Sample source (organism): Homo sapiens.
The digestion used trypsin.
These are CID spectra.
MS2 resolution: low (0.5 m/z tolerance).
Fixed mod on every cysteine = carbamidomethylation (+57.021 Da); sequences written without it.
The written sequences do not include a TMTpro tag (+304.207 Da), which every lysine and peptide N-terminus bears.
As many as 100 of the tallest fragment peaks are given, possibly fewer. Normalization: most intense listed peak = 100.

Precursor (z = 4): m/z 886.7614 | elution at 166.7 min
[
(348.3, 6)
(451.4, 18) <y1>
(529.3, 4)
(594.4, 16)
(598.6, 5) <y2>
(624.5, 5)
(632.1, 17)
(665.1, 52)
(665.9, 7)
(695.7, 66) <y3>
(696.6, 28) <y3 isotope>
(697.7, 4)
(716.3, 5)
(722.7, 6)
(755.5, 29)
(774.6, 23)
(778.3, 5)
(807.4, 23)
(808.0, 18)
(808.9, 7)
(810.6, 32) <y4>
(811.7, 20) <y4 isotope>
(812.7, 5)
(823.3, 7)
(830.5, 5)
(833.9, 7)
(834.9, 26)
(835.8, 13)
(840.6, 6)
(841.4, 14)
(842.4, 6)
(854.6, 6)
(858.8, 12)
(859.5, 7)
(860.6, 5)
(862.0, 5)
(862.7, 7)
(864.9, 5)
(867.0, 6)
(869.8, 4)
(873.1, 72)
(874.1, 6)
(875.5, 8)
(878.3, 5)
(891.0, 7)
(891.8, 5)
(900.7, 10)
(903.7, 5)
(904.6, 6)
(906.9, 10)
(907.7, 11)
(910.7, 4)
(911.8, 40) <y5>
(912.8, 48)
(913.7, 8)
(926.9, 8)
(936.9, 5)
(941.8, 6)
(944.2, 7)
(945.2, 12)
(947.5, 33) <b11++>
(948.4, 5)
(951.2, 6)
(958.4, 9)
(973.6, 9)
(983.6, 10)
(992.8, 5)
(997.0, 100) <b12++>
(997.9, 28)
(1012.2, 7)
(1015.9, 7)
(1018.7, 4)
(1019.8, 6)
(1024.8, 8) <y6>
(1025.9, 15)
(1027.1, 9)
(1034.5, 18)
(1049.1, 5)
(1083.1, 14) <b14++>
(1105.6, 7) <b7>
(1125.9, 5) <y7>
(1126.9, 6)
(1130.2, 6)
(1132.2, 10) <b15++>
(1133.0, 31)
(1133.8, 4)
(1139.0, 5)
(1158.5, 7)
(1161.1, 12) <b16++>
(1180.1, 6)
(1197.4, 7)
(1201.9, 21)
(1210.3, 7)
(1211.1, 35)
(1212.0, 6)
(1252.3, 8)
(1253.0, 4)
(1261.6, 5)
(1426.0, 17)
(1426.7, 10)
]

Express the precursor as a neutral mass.
3543.016 Da, obtained as 4 × (m/z − 1.00728).

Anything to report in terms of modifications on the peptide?
No, none.

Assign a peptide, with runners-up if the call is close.
- CIIVEEGKEILVGDVGVTITDPFK (prob. 99%)

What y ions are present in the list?
y1, y2, y3, y4, y5, y6 and y7.

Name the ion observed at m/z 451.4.
m/z 451.4 represents y1, namely the last residue (K), charge 1+.